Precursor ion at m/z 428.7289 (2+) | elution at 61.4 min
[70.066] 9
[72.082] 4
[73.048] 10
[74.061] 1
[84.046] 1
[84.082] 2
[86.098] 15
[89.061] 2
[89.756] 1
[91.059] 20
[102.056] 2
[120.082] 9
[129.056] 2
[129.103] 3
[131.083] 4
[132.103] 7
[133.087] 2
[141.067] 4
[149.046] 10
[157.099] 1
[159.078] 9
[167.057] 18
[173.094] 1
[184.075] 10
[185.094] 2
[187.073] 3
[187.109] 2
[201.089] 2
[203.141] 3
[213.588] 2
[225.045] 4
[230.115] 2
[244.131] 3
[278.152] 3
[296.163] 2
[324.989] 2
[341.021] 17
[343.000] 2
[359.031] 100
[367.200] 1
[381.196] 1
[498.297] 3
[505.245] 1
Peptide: SAAEPPTAL [near certain, 99%]
Modified residues: none; Molecular formula: C37H61N9O14; Error: +11.0 ppm; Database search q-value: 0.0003; Source protein: Fanconi anemia group C protein (FANCC, Q00597); Protein positions: 414-422; Precursor neutral mass: 855.443 Da; Order not fixed by the main ion series: S1-A2, P5-T7
Ions assigned:
[70.066] 9 <imm(P)>
[72.082] 4 <?>
[73.048] 10 <?>
[74.061] 1 <imm(T)>
[84.046] 1 <imm(E-18)>
[84.082] 2 <?>
[86.098] 15 <imm(L/I)>
[89.061] 2 <?>
[89.756] 1 <?>
[91.059] 20 <?>
[102.056] 2 <imm(E)>
[120.082] 9 <?>
[129.056] 2 <?>
[129.103] 3 <?>
[131.083] 4 <a(2)>
[132.103] 7 <y(1)>
[133.087] 2 <?>
[141.067] 4 <b(2)-18>
[149.046] 10 <?>
[157.099] 1 <?>
[159.078] 9 <b(2)>
[167.057] 18 <?>
[173.094] 1 <?>
[184.075] 10 <?>
[185.094] 2 <?>
[187.073] 3 <?>
[187.109] 2 <?>
[201.089] 2 <?>
[203.141] 3 <y(2)>
[213.588] 2 <?>
[225.045] 4 <?>
[230.115] 2 <b(3)>
[244.131] 3 <?>
[278.152] 3 <?>
[296.163] 2 <?>
[324.989] 2 <?>
[341.021] 17 <?>
[343.000] 2 <?>
[359.031] 100 <?>
[367.200] 1 <?>
[381.196] 1 <?>
[498.297] 3 <y(5)>
[505.245] 1 <?>

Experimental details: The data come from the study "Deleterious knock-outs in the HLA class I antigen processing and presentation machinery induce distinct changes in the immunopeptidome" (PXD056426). The sample material stems from Homo sapiens. Sample details: strain: HAP1; material: cultured cells; extract: HLA class I immunopeptides (W6/32 immunoprecipitation). Data were acquired on peptides that had not been treated with a protease. Fragmentation was carried out by HCD, with Q Exactive HF as the instrument.